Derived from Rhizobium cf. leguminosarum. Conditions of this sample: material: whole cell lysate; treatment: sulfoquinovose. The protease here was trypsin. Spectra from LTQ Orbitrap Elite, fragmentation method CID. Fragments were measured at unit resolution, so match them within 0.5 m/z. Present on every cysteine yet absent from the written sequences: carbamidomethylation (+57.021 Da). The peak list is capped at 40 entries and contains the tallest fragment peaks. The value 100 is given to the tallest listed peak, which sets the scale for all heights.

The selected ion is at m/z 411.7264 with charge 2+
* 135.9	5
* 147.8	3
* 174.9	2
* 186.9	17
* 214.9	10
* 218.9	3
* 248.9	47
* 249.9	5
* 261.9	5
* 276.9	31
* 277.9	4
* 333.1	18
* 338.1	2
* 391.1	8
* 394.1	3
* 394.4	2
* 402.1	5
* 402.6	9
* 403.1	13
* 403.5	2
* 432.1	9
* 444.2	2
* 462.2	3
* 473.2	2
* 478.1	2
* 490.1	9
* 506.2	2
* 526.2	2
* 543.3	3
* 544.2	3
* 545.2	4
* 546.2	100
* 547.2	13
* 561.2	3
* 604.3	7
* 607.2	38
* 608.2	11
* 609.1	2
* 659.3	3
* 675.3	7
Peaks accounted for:
174.9	y_1
261.9	y_2
333.1	y_3
432.1	y_4
546.2	y_5
659.3	y_6
276.9	b_2
391.1	b_3
490.1	b_4
561.2	b_5
473.2	b_4-NH3
543.3	b_5-H2O
544.2	b_5-NH3
248.9	a_2
462.2	a_4
402.6	precursor-H2O++
547.2	y_5 13C
Candidates:
1. YINVASR 99%
Chemical formula: C36H59N11O11
Precursor error: -1.6 ppm
Matched intensity: 64%
Bonds covered: 6 of 6
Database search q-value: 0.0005
Measured neutral mass: 821.438 Da
Stretches of unproven order: none